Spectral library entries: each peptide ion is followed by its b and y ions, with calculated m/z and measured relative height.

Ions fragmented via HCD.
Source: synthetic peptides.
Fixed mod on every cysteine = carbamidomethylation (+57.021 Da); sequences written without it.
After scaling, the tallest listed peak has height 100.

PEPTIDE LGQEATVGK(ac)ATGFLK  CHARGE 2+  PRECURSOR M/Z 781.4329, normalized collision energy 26
{147.11, 6} (y1) | {171.11, 4} (b2) | {260.20, 9} (y2) | {299.17, 21} (b3) | {407.27, 3} (y3) | {428.21, 14} (b4) | {464.29, 12} (y4) | {499.25, 13} (b5)
{565.33, 15} (y5) | {600.30, 7} (b6) | {636.37, 24} (y6) | {696.38, 6} (y13^2) | {699.37, 8} (b7) | {724.89, 5} (y14^2) | {756.39, 2} (b8) | {806.48, 13} (y7)
{863.50, 100} (y8) | {926.49, 4} (b9) | {962.57, 41} (y9) | {997.53, 2} (b10) | {1063.61, 60} (y10) | {1098.58, 2} (b11) | {1134.65, 42} (y11) | {1155.60, 1} (b12)
{1263.69, 23} (y12) | {1302.67, 2} (b13) | {1415.75, 1} (b14) | {1448.77, 2} (y14)

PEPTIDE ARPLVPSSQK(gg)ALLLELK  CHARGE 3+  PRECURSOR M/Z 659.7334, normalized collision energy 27
{147.11, 11} (y1) | {228.15, 10} (b2) | {260.20, 20} (y2) | {317.71, 3} (b6^2) | {361.22, 3} (b7^2) | {389.24, 10} (y3) | {438.28, 9} (b4) | {502.32, 16} (y4)
{521.34, 12} (y8^2) | {537.35, 100} (b5) | {585.37, 4} (y9^2) | {589.84, 17} (b10^2) | {615.41, 22} (y5) | {625.35, 5} (b11^2) | {628.88, 9} (y10^2) | {681.90, 7} (b12^2)
{720.92, 47} (y12^2) | {721.44, 43} (b7) | {728.49, 27} (y6) | {738.44, 9} (b13^2) | {770.46, 3} (y13^2) | {794.98, 5} (b14^2) | {799.53, 52} (y7) | {808.47, 14} (b8)
{859.50, 10} (b15^2) | {875.53, 8} (y15^2) | {916.04, 5} (b16^2) | {936.53, 20} (b9) | {1041.67, 21} (y8) | {1169.73, 3} (y9) | {1256.76, 4} (y10) | {1343.79, 2} (y11)
{1440.84, 3} (y12)

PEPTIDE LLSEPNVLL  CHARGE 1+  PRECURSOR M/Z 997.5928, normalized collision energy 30
{227.18, 22} (b2) | {245.19, 7} (y2) | {314.21, 16} (b3) | {443.25, 13} (b4) | {555.35, 100} (y5) | {654.35, 12} (b6) | {753.41, 26} (b7) | {866.50, 5} (b8)

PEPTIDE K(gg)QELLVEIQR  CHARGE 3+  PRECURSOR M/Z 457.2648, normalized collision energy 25
{175.12, 8} (y1) | {208.63, 3} (y3^2) | {303.18, 13} (y2) | {307.17, 2} (b4^2) | {322.69, 13} (y5^2) | {363.71, 5} (b5^2) | {371.20, 3} (b2) | {379.23, 2} (y6^2)
{413.25, 3} (b6^2) | {416.26, 39} (y3) | {500.25, 12} (b3) | {545.30, 100} (y4) | {613.33, 59} (b4) | {644.37, 61} (y5) | {726.41, 79} (b5) | {757.46, 11} (y6)
{825.48, 12} (b6) | {954.53, 6} (b7)

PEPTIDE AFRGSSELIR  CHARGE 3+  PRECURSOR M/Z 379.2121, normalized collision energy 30
{175.12, 62} (y1) | {188.11, 2} (b3^2) | {201.15, 5} (y3^2) | {219.11, 2} (b2) | {288.20, 79} (y2) | {375.21, 8} (b3) | {401.29, 100} (y3) | {432.24, 7} (b4)
{459.26, 24} (y8^2) | {519.27, 17} (b5) | {530.33, 27} (y4) | {532.80, 63} (y9^2) | {606.30, 29} (b6) | {617.36, 12} (y5) | {735.34, 33} (b7) | {761.42, 7} (y7)

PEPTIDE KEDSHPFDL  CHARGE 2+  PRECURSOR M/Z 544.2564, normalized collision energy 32
{132.10, 11} (y1) | {247.13, 13} (y2) | {299.14, 6} (b5^2) | {347.66, 5} (b6^2) | {373.17, 5} (b3) | {394.20, 9} (y3) | {421.20, 10} (b7^2) | {460.20, 5} (b4)
{478.71, 35} (b8^2) | {491.25, 53} (y4) | {597.26, 100} (b5) | {715.34, 6} (y6) | {830.37, 14} (y7) | {841.38, 4} (b7) | {956.41, 7} (b8) | {959.41, 22} (y8)

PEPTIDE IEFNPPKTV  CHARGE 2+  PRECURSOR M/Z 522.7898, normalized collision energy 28
{118.09, 2} (y1) | {219.13, 6} (y2) | {243.13, 48} (b2) | {271.17, 4} (y5^2) | {347.23, 1} (y3) | {390.20, 7} (b3) | {401.73, 3} (y7^2) | {444.28, 8} (y4)
{504.25, 5} (b4) | {541.33, 100} (y5) | {601.30, 1} (b5) | {655.38, 16} (y6) | {802.45, 32} (y7) | {927.49, 2} (b8) | {931.49, 14} (y8)

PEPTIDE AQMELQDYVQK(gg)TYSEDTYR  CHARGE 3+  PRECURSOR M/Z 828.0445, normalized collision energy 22
{175.12, 3} (y1) | {200.10, 57} (b2) | {331.14, 9} (b3) | {338.18, 2} (y2) | {439.23, 4} (y3) | {460.19, 10} (b4) | {554.26, 5} (y4) | {573.27, 9} (b5)
{638.79, 15} (y9^2) | {683.30, 7} (y5) | {701.33, 5} (b6) | {702.82, 14} (y10^2) | {724.85, 5} (b11^2) | {752.36, 10} (y11^2) | {770.33, 34} (y6) | {775.37, 5} (b12^2)
{816.36, 14} (b7) | {833.89, 8} (y12^2) | {856.90, 1} (b13^2) | {891.40, 19} (y13^2) | {933.39, 27} (y7) | {955.43, 23} (y14^2) | {979.42, 4} (b8) | {1011.97, 31} (y15^2)
{1034.44, 25} (y8) | {1076.50, 32} (y16^2) | {1078.49, 6} (b9) | {1142.02, 100} (y17^2) | {1206.55, 5} (b10) | {1276.58, 8} (y9) | {1404.64, 6} (y10) | {1503.71, 2} (y11)

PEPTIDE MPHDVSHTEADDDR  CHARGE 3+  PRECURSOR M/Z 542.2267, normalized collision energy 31
{175.12, 35} (y1) | {229.10, 12} (b2) | {290.15, 100} (y2) | {334.15, 5} (b6^2) | {366.16, 12} (b3) | {402.68, 14} (b7^2) | {405.17, 16} (y3) | {411.17, 9} (y7^2)
{453.20, 9} (b8^2) | {479.70, 12} (y8^2) | {481.19, 5} (b4) | {517.72, 5} (b9^2) | {520.20, 16} (y4) | {523.21, 12} (y9^2) | {572.75, 12} (y10^2) | {591.24, 63} (y5)
{610.75, 2} (b11^2) | {630.26, 53} (y11^2) | {667.29, 7} (b6) | {668.27, 9} (b12^2) | {698.79, 91} (y12^2) | {720.28, 51} (y6) | {747.32, 58} (y13^2) | {804.35, 5} (b7)
{821.33, 49} (y7) | {958.39, 7} (y8) | {1045.42, 9} (y9) | {1144.49, 7} (y10) | {1259.51, 5} (y11)

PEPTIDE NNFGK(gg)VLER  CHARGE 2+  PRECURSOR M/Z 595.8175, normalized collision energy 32
{175.12, 15} (y1) | {229.09, 44} (b2) | {304.16, 17} (y2) | {376.16, 12} (b3) | {379.73, 5} (y5^2) | {408.24, 3} (y6^2) | {417.25, 29} (y3) | {433.18, 2} (b4)
{481.77, 12} (y7^2) | {516.31, 48} (y4) | {538.80, 10} (y8^2) | {758.45, 20} (y5) | {815.47, 100} (y6) | {962.54, 62} (y7) | {1076.58, 3} (y8)